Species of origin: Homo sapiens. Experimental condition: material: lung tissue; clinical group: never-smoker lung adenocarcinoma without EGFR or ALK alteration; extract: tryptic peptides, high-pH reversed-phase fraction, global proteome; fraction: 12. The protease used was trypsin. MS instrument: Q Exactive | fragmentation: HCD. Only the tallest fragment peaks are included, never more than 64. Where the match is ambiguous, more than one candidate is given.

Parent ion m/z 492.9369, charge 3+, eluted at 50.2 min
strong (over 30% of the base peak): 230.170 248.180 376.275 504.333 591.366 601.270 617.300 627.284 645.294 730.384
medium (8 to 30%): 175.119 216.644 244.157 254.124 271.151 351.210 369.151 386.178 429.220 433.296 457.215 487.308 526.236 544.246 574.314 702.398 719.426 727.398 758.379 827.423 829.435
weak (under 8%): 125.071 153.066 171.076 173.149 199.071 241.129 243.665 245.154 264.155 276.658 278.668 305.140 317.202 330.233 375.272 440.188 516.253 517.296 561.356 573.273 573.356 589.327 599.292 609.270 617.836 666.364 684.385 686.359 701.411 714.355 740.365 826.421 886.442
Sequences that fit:
  NRDASTLQSQK(tmt), 0.99
Formula: C57[13C]4H106N19[15N]O22
Precursor mass error: -0.4 ppm
Matched intensity: 72%
Source protein: High mobility group nucleosome-binding domain-containing protein 4 (HMGN4, O00479)
Residues: 72-82
Protein's organism: Homo sapiens
Neutral mass: 1475.789 Da
Order not fixed by the main ion series: N1-R2
Annotated peaks:
m/z 230.17: cleaved tag
m/z 244.16: y2-NH3^2
m/z 254.12: b2-NH3
m/z 271.15: b2
m/z 351.21: y4-H2O^2
m/z 369.15: b3-NH3
m/z 376.28: y1
m/z 386.18: b3
m/z 429.22: a4
m/z 440.19: b4-NH3
m/z 457.22: b4
m/z 487.31: y2-NH3
m/z 504.33: y2
m/z 516.25: a5
m/z 526.24: b5-H2O
m/z 544.25: b5
m/z 573.36: y3-H2O
m/z 591.37: y3
m/z 617.30: a6
m/z 627.28: b6-H2O
m/z 645.29: b6
m/z 701.41: y4-H2O
m/z 702.40: y4-NH3
m/z 719.43: y4
m/z 730.38: a7
m/z 740.37: b7-H2O
m/z 758.38: b7
m/z 886.44: b8